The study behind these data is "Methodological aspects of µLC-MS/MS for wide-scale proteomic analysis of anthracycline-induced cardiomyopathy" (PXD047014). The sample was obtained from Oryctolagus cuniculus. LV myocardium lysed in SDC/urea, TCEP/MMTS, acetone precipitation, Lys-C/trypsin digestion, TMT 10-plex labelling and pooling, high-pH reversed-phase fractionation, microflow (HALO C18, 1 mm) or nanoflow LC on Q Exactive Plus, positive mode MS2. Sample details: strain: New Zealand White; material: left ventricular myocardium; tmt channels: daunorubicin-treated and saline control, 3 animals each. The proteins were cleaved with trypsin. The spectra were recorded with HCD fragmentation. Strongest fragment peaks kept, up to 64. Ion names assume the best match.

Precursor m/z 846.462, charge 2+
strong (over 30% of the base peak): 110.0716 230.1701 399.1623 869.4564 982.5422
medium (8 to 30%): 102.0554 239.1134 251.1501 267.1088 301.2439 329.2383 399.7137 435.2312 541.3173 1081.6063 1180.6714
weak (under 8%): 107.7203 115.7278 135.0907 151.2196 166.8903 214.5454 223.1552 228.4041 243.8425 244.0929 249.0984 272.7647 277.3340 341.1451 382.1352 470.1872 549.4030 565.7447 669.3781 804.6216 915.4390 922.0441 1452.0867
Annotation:
mz,ion
102.0554,immonium E
110.0716,immonium H
223.1552,int(LH-CO)
230.1701,whole tag
239.1134,int(HE-CO)
244.0929,y2-H2O
249.0984,int(HE-H2O)
251.1501,int(LH)
267.1088,int(HE)
301.2439,a1
329.2383,b1
341.1451,int(PDQ)
382.1352,y3-NH3
399.1623,y3
470.1872,int(PDQE)
541.3173,b3
669.3781,b4
869.4564,b6
982.5422,b7
1081.6063,b8
1180.6714,b9
Potential peptides:
  [TMT6plex]-VPDQEALVVLHEN (confidence 0.99)
Modified residues: a TMT 6/10/11-plex tag on the N-terminus
Explained intensity: 80%
From protein: Medium-chain acyl-CoA ligase ACSF2, mitochondrial (ACSF2, G1SI37)
Neutral mass: 1690.909 Da
Specificity: one end was not made by the enzyme
Residues whose order the peaks leave open: P2-D3, E5-A6, H11-N13